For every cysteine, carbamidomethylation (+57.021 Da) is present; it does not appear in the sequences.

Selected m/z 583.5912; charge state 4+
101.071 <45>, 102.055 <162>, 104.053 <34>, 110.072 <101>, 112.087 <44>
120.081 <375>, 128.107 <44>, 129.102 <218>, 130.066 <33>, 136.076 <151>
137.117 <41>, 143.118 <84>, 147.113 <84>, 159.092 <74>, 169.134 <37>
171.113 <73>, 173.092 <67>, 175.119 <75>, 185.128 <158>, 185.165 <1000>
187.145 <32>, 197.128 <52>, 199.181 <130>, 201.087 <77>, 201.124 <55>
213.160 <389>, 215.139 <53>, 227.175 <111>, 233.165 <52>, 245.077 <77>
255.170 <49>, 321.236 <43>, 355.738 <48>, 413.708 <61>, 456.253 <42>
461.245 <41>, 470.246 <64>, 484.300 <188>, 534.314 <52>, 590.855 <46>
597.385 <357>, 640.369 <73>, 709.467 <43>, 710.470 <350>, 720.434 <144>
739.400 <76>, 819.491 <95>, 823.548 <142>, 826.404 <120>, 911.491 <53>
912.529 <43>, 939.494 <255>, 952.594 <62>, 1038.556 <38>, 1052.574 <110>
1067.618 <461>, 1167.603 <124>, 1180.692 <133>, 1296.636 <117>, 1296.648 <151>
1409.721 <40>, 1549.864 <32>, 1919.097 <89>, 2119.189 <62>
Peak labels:
101.07 → imm(Q)
102.06 → imm(E)
120.08 → imm(F)
136.08 → imm(Y)
143.12 → internal-VA-CO
171.11 → internal-VA
173.09 → internal-AE-CO
185.13 → y1
185.17 → a2
199.18 → internal-LI-CO
201.09 → internal-AE
201.12 → internal-SL
213.16 → b2
227.18 → internal-LI
245.08 → internal-DE
321.24 → y2
355.74 → y5 2+
484.30 → y3
534.31 → y8 2+
590.86 → y9 2+
597.39 → y4
640.37 → y15 3+
710.47 → y5
823.55 → y6
952.59 → y7
1038.56 → b9
1067.62 → y8
1180.69 → y9
1919.10 → y15
2119.19 → y17
Possible peptides:
1. IVAEFR(+10)PQSLIDELLLYK(+8)R(+10) 0.99
Modified residues: a heavy SILAC label on R6, a heavy SILAC label on K18 and a heavy SILAC label on R19
Molecular formula: C89[13C]18H175N17[15N]10O29
Calculated monoisotopic mass: 2330.3356 Da
Error: +0.0 ppm
Explained intensity: 66%
Source protein: Regulation of nuclear pre-mRNA domain-containing protein 2 (RPRD2, A0A8V1ADY4)
Position in protein: 184-202
Measured neutral mass: 2330.336 Da

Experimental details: The sample analysed here came from Gallus gallus. The study compares the protein composition of mitotic chromosome scaffolds from chicken cells with the condensin subunit SMC2 switched on or off. It uses SILAC labelling so that both conditions are mixed and quantified within the same runs. Conditions of this sample: material: mitotic chromosome scaffold; silac mix: SMC2 on versus SMC2 off. Protein cleavage by trypsin. These spectra were measured on LTQ Orbitrap Velos.